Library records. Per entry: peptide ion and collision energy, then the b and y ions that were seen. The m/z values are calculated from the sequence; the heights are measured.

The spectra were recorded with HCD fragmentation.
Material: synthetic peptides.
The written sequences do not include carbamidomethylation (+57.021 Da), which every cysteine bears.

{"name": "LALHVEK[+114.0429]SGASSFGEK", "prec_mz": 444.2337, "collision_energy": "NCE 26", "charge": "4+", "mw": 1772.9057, "mz": [147.113,185.128,218.139,240.626,276.155,284.142,327.658,331.522,333.177,374.208,432.230,435.271,453.264,480.245,481.253,492.907,496.780,500.260,530.602,534.340,554.281,556.273,560.809,567.277,604.325,620.794,647.841,654.309,663.382,670.328,725.346,738.857,782.368,869.400,905.520], "intensity": [19,29,2,13,6,7,9,3,65,10,3,9,3,67,17,23,5,2,38,7,100,12,12,62,5,6,5,96,11,13,19,15,37,21,3], "annotation": ["y1+","b2+","b4++","y4++","y2+","y5++","y6++","b8+++","y3+","b10+++","b12+++","b4+","b7++","y4+","b13+++","y13+++","b8++","b14+++","y14+++","b5+","y15+++","y10++","b10++","y5+","b11++","y11++","b12++","y6+","b6+","y12++","y7+","y13++","y8+","y9+","b7+"]}

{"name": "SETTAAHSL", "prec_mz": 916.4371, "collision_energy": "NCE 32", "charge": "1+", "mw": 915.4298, "mz": [217.082,356.193,427.230,490.214,498.267,561.251,698.310,700.362,785.342], "intensity": [8,100,32,11,13,16,54,9,34], "annotation": ["b2+","y3+","y4+","b5+","y5+","b6+","b7+","y7+","b8+"]}

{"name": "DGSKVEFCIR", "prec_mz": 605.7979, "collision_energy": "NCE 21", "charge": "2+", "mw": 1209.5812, "mz": [175.119,388.183,448.234,476.258,487.251,519.774,548.284,595.302,616.294,724.345,763.362,823.413,1036.477], "intensity": [2,8,4,8,13,7,100,13,7,29,2,28,2], "annotation": ["y1+","b4+","y3+","y7++","b5+","y8++","y9++","y4+","b6+","y5+","b7+","y6+","b9+"]}

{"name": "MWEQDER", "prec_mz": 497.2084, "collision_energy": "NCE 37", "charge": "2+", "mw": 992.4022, "mz": [175.119,304.162,318.127,419.188,547.247,676.290,862.369], "intensity": [32,100,10,9,28,84,44], "annotation": ["y1+","y2+","b2+","y3+","y4+","y5+","y6+"]}

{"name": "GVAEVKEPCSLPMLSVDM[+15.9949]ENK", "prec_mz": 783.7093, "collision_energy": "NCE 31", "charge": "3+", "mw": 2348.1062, "mz": [147.113,157.097,228.134,261.156,357.177,456.245,485.737,529.253,537.234,584.340,585.795,590.273,634.321,652.261,713.383,751.329,810.436,838.361,883.394,947.441,951.445,970.466,1057.498,1170.582,1179.538], "intensity": [4,25,27,16,13,11,3,4,9,4,4,100,3,22,33,14,3,42,4,4,38,4,26,39,79], "annotation": ["y1+","b2+","b3+","y2+","b4+","b5+","b9++","b10++","y4+","b6+","b11++","y10++","b12++","y5+","b7+","y6+","b8+","y7+","y15++","y16++","y8+","b9+","b10+","b11+","y10+"]}

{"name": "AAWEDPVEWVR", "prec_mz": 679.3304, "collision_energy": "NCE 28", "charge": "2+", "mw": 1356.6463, "mz": [143.081,175.119,274.187,329.161,393.219,450.732,458.203,460.267,573.230,589.309,608.293,643.812,688.378,769.352,785.430,898.394,900.457,1029.500,1084.473,1215.579], "intensity": [5,9,6,20,2,3,10,10,10,8,28,2,4,2,100,2,71,51,2,10], "annotation": ["b2+","y1+","y2+","b3+","y6++","y7++","b4+","y3+","b5+","y4+","y9++","y10++","y5+","b7+","y6+","b8+","y7+","y8+","b9+","y9+"]}

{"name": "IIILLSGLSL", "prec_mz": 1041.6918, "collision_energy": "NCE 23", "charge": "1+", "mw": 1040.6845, "mz": [227.175,340.259,453.344,566.428,589.356,653.460,702.440,710.481,815.524,823.565,910.597], "intensity": [5,18,43,33,15,17,20,100,12,67,59], "annotation": ["b2+","b3+","b4+","b5+","y6+","b6+","y7+","b7+","y8+","b8+","b9+"]}

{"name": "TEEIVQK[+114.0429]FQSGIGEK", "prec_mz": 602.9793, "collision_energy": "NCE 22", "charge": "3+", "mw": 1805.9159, "mz": [147.113,231.098,276.155,333.177,360.140,433.224,471.748,473.224,503.282,545.282,554.293,572.293,590.314,609.312,618.323,667.857,700.351,718.373,724.399,766.391,788.920,853.441,865.441,942.489,1107.579], "intensity": [9,55,6,5,17,3,2,12,64,3,14,8,31,7,26,43,7,15,27,7,100,6,17,2,3], "annotation": ["y1+","b2+","y2+","y3+","b3+","y8++","b7++","b4+","y5+","b8++","y9++","b5+","y6+","b9++","y10++","y11++","b6+","y7+","y12++","b13++","y13++","y14++","y8+","b7+","y9+"]}

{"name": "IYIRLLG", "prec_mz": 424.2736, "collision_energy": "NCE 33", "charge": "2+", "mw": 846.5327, "mz": [189.123,273.674,277.155,302.207,458.309,546.340,571.393,659.424,734.456], "intensity": [2,2,6,1,11,11,89,8,100], "annotation": ["y2+","b4++","b2+","y3+","y4+","b4+","y5+","b5+","y6+"]}

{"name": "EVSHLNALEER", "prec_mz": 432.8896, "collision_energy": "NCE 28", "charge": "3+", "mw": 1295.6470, "mz": [175.119,273.648,304.162,433.204,491.259,534.775,546.288,584.309,617.325,680.336,731.368,751.373,844.452], "intensity": [11,4,26,100,3,11,23,1,9,1,5,3,6], "annotation": ["y1+","y4++","y2+","y3+","y8++","y9++","y4+","y10++","y5+","b6+","y6+","b7+","y7+"]}

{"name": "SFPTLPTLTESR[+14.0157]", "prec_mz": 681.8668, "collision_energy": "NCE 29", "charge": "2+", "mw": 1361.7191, "mz": [189.135,235.108,276.167,409.224,433.208,465.766,506.257,546.292,564.817,619.341,720.389,817.441,930.525,1031.573,1128.626], "intensity": [1,4,3,8,2,7,4,3,49,2,3,100,10,8,14], "annotation": ["y1+","b2+","y2+","y7++","b4+","y8++","y4+","b5+","y10++","y5+","y6+","y7+","y8+","y9+","y10+"]}

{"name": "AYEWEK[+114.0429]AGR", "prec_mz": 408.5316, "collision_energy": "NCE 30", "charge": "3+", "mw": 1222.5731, "mz": [175.119,232.140,235.108,273.161,303.178,337.683,364.150,430.722,545.315,550.230,576.775,674.358,679.272,860.437,989.480], "intensity": [15,48,35,8,100,4,9,14,59,2,2,66,1,29,5], "annotation": ["y1+","y2+","b2+","y4++","y3+","y5++","b3+","y6++","y4+","b4+","y8++","y5+","b5+","y6+","y7+"]}

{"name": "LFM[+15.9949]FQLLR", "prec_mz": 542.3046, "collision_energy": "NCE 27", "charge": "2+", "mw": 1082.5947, "mz": [175.119,261.160,288.203,401.287,408.195,412.228,485.763,529.346,555.264,676.414,683.322,796.406,823.449,909.490,970.518], "intensity": [15,31,13,17,15,28,51,23,2,74,3,3,100,1,16], "annotation": ["y1+","b2+","y2+","y3+","b3+","y6++","y7++","y4+","b4+","y5+","b5+","b6+","y6+","b7+","y7+"]}

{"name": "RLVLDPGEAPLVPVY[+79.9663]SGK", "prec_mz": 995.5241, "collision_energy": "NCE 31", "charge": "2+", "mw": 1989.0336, "mz": [147.113,204.134,291.166,534.196,581.335,597.372,633.264,730.317,829.386,880.489,951.526,1039.522,1110.559,1161.663,1260.731,1393.676,1456.852], "intensity": [7,3,7,21,3,86,3,100,10,9,15,9,2,8,54,13,3], "annotation": ["y1+","y2+","y3+","y4+","b11++","b5+","y5+","y6+","y7+","b8+","b9+","y9+","y10+","b11+","b12+","y13+","b14+"]}